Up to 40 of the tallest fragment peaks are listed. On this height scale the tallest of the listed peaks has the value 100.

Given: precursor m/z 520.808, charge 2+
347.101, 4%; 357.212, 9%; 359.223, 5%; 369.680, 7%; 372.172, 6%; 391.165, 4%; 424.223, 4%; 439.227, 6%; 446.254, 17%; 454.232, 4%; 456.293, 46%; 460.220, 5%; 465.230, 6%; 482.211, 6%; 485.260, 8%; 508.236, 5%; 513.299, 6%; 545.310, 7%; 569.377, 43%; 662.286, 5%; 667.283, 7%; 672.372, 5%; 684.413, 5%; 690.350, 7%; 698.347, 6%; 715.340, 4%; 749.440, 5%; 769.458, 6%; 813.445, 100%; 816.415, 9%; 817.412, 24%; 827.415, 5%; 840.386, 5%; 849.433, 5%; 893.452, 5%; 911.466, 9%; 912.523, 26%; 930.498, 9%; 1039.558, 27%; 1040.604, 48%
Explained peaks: y4 456.293, y5 +I 569.377, y6 +D 684.413, y7 +E 813.445, y8 +V 912.523, b3 +KVE 357.212, b4-H2O 454.232, p 1040.604
Peptide call: KVEDIPLAR
Confidence: 0.99
Mods: none; Molecular formula: C46H81N13O14; Calculated monoisotopic mass: 1039.6026 Da; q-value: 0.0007; Species: Homo sapiens; Neutral mass: 1039.601 Da; Cleavage: one end was not made by the enzyme

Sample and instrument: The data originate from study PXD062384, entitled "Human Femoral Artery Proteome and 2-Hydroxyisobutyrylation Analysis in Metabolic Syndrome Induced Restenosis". Derived from Homo sapiens. The sample was digested using trypsin. Data acquired on timsTOF Pro. Where isotope peaks gave a fragment's charge, it was converted to its singly charged m/z.